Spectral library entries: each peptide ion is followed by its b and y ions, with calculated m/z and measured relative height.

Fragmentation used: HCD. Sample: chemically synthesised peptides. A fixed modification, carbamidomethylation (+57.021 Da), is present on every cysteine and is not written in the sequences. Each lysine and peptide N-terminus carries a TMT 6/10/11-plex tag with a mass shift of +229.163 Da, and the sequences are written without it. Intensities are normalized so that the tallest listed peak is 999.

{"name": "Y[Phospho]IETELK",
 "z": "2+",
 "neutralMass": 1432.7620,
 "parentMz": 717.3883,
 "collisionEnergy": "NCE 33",
 "peaks": {"376.276": [999, "y1+"], "473.200": [749, "b1+"], "489.360": [699, "y2+"], "586.284": [250, "b2+"], "618.402": [250, "y3+"], "715.327": [519, "b3+"], "719.450": [529, "y4+"], "816.374": [140, "b4+"], "848.493": [310, "y5+"], "945.417": [370, "b5+"], "961.577": [350, "y6+"], "1058.501": [300, "b6+"]}}

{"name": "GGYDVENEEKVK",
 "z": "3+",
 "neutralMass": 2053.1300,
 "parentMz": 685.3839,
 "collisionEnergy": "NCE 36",
 "peaks": {"287.192": [100, "b1+"], "344.213": [50, "b2+"], "376.276": [579, "y1+"], "416.805": [310, "y3++"], "475.344": [280, "y2+"], "481.326": [290, "y4++"], "507.276": [120, "b3+"], "545.847": [150, "y5++"], "602.869": [270, "y6++"], "622.303": [999, "b4+"], "667.390": [100, "y7++"], "716.924": [659, "y8++"], "721.372": [190, "b5+"], "774.438": [100, "y9++"], "790.404": [390, "b10++"], "832.602": [120, "y3+"], "839.938": [240, "b11++"], "850.414": [290, "b6+"], "855.969": [30, "y10++"], "884.480": [130, "y11++"], "961.645": [90, "y4+"], "964.457": [140, "b7+"], "1090.687": [50, "y5+"], "1093.500": [170, "b8+"], "1204.730": [80, "y6+"], "1222.542": [180, "b9+"], "1333.773": [80, "y7+"]}}

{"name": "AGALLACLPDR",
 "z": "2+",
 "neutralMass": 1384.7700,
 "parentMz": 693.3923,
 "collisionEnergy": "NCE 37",
 "peaks": {"175.119": [999, "y1+"], "290.146": [20, "y2+"], "301.207": [280, "b1+"], "358.229": [140, "b2+"], "387.199": [240, "y3+"], "429.266": [370, "b3+"], "500.283": [100, "y4+"], "542.350": [579, "b4+"], "655.434": [490, "b5+"], "660.313": [80, "y5+"], "726.471": [490, "b6+"], "731.350": [200, "y6+"], "844.435": [200, "y7+"], "886.502": [529, "b7+"], "957.519": [150, "y8+"], "999.586": [200, "b8+"], "1028.556": [90, "y9+"], "1085.577": [370, "y10+"], "1211.666": [220, "b10+"]}}

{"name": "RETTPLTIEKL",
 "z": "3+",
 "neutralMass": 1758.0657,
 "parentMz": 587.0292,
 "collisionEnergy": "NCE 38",
 "peaks": {"132.102": [44, "y1+"], "193.639": [22, "b1++"], "258.161": [66, "b2++"], "308.684": [55, "b3++"], "359.208": [176, "b4++"], "407.735": [154, "b5++"], "464.277": [483, "b6++"], "489.360": [626, "y2+"], "514.801": [538, "b7++"], "521.839": [77, "y7++"], "571.343": [209, "b8++"], "572.363": [406, "y8++"], "616.362": [33, "b3+"], "618.402": [999, "y3+"], "635.864": [252, "b9++"], "717.409": [99, "b4+"], "731.486": [494, "y4+"], "814.493": [66, "b10++"], "832.534": [494, "y5+"], "927.546": [99, "b6+"], "945.618": [77, "y6+"], "1028.594": [110, "b7+"], "1042.671": [77, "y7+"]}}

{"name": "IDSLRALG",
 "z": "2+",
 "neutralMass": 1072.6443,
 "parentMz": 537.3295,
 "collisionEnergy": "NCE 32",
 "peaks": {"189.123": [150, "y2+"], "260.160": [40, "y3+"], "343.254": [260, "b1+"], "407.753": [959, "b5++"], "416.262": [90, "y4+"], "443.271": [230, "b6++"], "458.281": [999, "b2+"], "499.813": [599, "b7++"], "545.313": [370, "b3+"], "616.378": [859, "y6+"], "658.397": [290, "b4+"], "731.405": [390, "y7+"]}}

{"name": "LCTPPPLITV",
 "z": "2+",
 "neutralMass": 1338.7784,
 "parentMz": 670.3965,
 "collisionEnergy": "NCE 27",
 "peaks": {"118.086": [20, "y1+"], "219.134": [709, "y2+"], "332.218": [90, "y3+"], "503.285": [30, "b2+"], "604.333": [390, "b3+"], "701.385": [30, "b4+"], "736.460": [60, "y7+"], "798.438": [20, "b5+"], "1008.575": [999, "b7+"], "1121.659": [500, "b8+"]}}